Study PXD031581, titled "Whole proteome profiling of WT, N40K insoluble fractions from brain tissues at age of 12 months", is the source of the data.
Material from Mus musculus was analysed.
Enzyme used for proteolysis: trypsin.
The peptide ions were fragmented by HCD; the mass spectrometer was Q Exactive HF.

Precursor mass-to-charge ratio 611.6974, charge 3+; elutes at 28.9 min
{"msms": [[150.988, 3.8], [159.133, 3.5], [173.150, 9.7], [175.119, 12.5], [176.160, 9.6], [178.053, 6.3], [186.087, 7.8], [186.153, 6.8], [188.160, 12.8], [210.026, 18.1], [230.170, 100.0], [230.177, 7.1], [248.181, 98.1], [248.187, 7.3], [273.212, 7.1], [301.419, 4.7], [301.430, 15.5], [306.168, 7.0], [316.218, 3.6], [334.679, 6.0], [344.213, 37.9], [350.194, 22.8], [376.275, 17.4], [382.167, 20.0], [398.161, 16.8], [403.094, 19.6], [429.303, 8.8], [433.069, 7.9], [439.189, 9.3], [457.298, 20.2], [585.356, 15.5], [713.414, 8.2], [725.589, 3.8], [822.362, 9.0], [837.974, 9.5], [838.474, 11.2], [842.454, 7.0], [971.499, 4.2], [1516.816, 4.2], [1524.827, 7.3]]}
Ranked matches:
1. (tmt)-NLQQEEEK(tmt)K(tmt) | confident, 99%
Modified residues: a TMT 6/10/11-plex tag on the N-terminus, a TMT 6/10/11-plex tag on K8 and a TMT 6/10/11-plex tag on K9; Elemental formula: C71[13C]12H140N17[15N]3O25; Intensity explained: 37%; Measured neutral mass: 1832.070 Da; Order not fixed by the main ion series: E7-K8
Annotation: {"intact tag": 230.170, "a1+": 316.218, "b1+": 344.213, "y1+": 376.275, "a2+": 429.303, "b2+": 457.298, "b3+": 585.356, "b4+": 713.414, "b5+": 842.454, "b6+": 971.499}